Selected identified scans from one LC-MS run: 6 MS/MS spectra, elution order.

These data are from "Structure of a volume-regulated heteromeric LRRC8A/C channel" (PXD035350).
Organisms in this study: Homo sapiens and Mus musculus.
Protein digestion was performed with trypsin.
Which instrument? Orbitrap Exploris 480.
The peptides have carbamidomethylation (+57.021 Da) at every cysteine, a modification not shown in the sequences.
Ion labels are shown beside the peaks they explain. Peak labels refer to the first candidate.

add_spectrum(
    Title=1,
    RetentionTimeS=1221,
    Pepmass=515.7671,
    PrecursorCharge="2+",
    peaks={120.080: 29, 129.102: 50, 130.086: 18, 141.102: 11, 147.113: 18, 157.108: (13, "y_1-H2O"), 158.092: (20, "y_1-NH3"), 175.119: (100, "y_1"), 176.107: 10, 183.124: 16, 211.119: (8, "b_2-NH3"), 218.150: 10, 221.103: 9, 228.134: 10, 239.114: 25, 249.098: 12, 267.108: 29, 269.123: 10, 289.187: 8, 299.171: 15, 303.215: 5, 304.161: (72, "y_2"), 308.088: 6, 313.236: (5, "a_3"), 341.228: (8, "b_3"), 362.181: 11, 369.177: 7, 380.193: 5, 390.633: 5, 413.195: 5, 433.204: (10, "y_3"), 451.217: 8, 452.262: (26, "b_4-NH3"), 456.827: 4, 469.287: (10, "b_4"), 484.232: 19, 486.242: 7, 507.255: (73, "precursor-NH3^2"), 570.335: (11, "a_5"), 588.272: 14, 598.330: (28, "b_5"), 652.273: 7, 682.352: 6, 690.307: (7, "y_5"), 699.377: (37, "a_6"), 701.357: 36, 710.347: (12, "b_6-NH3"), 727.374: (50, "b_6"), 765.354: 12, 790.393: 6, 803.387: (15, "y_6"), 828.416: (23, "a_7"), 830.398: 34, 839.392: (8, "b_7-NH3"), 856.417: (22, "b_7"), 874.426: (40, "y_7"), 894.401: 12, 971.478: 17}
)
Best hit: RALQEEER
Assignment confidence: 99%
Other possibilities: -
Bond coverage: 7 of 7
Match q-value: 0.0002
Neutral mass: 1029.520 Da

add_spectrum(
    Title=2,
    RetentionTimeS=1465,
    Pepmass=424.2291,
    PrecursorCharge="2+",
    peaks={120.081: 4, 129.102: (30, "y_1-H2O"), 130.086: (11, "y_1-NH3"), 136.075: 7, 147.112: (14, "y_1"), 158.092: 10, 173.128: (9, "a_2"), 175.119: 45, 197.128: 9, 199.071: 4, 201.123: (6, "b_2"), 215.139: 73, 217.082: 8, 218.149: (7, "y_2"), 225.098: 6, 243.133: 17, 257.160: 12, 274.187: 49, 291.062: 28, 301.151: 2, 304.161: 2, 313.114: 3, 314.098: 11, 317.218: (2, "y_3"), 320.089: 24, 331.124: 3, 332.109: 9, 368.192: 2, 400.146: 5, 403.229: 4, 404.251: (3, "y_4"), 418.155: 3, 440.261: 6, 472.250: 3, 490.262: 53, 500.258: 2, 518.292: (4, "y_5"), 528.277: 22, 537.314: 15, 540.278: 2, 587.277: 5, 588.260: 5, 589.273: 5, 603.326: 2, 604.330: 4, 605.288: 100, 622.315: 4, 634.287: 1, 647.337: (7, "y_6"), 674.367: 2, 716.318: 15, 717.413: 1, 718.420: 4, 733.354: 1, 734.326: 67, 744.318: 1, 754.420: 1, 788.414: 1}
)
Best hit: LSENSVAK
Assignment confidence: 90%
Other possibilities: -
Bond coverage: 6 of 7
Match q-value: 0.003
Neutral mass: 846.444 Da
Probable second peptide in the scan: LEDSEVR/2 at m/z 424.21, with 175.12 (y_1), 243.13 (b_2), 274.19 (y_2), 403.23 (y_3), 490.26 (y_4), 605.29 (y_5), 734.33 (y_6)

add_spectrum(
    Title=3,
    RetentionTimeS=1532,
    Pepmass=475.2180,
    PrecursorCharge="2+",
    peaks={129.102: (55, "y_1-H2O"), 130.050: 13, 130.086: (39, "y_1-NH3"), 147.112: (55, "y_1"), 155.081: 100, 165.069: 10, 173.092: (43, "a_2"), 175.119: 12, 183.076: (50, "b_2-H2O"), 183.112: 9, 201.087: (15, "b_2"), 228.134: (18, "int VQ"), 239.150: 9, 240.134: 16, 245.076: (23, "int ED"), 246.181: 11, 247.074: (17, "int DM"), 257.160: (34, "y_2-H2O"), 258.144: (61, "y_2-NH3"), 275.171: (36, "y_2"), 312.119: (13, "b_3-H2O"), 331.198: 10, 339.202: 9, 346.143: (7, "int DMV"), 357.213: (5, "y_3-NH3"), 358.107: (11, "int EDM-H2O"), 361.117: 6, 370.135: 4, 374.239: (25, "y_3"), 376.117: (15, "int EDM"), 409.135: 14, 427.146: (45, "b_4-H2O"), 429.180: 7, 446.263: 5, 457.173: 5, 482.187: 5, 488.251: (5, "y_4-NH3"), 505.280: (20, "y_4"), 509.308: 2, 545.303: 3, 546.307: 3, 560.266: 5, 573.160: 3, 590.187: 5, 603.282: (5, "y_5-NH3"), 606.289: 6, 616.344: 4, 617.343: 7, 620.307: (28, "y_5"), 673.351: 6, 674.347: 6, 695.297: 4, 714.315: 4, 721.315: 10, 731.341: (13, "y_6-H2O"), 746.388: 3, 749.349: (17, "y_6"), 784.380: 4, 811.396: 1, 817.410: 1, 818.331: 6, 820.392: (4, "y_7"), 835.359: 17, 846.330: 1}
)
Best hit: EAEDMVQK
Assignment confidence: 99%
Other possibilities: -
Bond coverage: 7 of 7
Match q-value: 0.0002
Neutral mass: 948.421 Da

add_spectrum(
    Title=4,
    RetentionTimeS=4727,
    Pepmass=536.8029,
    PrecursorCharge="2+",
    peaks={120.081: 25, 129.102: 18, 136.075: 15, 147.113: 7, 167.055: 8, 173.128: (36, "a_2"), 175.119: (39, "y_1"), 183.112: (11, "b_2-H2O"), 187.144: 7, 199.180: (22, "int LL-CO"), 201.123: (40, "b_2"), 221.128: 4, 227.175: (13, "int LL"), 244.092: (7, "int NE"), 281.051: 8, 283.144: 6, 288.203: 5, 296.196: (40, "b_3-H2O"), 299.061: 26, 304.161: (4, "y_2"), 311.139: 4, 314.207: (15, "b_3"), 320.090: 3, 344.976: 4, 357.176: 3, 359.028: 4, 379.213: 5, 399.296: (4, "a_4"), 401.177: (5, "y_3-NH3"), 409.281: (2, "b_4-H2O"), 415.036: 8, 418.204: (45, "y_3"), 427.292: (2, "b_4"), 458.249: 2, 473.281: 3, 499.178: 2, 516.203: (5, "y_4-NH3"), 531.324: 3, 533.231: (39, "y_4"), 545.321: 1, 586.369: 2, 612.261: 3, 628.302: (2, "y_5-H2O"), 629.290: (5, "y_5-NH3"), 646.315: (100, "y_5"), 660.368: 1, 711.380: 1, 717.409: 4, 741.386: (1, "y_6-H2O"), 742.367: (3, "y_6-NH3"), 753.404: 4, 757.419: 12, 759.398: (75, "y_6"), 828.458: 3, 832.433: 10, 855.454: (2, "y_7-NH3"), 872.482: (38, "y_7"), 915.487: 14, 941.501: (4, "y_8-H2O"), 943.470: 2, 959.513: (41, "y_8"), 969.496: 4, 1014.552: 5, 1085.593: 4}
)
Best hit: LSLLLDNER
Assignment confidence: 99%
Other possibilities: -
Bond coverage: 8 of 8
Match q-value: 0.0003
Neutral mass: 1071.591 Da

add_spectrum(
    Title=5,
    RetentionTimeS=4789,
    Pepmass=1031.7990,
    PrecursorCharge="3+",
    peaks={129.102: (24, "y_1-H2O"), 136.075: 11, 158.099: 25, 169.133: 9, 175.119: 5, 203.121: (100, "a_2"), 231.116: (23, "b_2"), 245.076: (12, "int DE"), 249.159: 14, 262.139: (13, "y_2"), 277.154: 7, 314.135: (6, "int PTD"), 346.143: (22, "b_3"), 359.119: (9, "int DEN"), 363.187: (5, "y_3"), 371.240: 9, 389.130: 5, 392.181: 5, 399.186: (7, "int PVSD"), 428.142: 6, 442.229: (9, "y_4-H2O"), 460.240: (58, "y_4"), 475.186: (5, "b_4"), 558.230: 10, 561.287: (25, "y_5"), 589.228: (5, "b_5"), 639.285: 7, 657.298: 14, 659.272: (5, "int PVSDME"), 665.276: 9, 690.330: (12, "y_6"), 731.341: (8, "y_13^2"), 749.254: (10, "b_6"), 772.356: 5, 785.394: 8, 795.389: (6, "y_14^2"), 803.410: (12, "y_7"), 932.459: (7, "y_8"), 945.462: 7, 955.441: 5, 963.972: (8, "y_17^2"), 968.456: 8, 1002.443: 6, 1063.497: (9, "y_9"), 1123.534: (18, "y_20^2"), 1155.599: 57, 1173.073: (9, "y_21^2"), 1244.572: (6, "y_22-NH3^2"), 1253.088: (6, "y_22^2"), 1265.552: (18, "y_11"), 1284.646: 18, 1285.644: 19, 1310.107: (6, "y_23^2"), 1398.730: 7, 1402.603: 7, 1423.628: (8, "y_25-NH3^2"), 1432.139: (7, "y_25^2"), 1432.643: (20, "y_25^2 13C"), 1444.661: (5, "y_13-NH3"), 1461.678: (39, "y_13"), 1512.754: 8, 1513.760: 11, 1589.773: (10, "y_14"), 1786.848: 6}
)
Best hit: MVDENCVGFDHTVKPVSDMELETPTDK
Assignment confidence: 99%
Other possibilities: -
Bond coverage: 18 of 26
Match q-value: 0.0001
Neutral mass: 3092.375 Da

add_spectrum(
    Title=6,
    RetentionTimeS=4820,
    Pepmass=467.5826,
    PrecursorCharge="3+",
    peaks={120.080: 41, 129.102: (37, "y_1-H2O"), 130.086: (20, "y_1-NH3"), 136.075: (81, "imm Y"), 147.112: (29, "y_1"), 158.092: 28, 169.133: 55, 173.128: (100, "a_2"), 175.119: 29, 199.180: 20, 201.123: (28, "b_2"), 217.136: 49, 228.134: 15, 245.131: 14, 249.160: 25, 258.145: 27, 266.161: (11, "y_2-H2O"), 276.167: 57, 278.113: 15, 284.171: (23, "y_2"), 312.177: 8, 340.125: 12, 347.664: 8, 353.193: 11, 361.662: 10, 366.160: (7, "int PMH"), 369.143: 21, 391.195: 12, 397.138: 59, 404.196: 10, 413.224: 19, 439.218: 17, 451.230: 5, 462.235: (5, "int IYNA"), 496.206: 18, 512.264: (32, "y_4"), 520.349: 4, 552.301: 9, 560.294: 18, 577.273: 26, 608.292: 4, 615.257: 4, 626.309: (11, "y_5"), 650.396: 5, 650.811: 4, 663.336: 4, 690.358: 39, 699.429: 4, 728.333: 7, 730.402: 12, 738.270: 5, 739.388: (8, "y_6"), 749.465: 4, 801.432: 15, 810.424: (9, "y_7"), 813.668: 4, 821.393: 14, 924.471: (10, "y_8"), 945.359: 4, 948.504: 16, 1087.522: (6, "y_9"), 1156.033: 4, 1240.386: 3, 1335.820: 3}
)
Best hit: SLIYNALNPMHK
Assignment confidence: 99%
Other possibilities: -
Bond coverage: 9 of 11
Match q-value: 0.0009
Neutral mass: 1399.726 Da
Probable second peptide in the scan: LMIWDTR/2 at m/z 467.74, with 175.12 (y_1), 245.13 (b_2), 276.17 (y_2), 391.20 (y_3), 577.27 (y_4), 690.36 (y_5), 821.39 (y_6)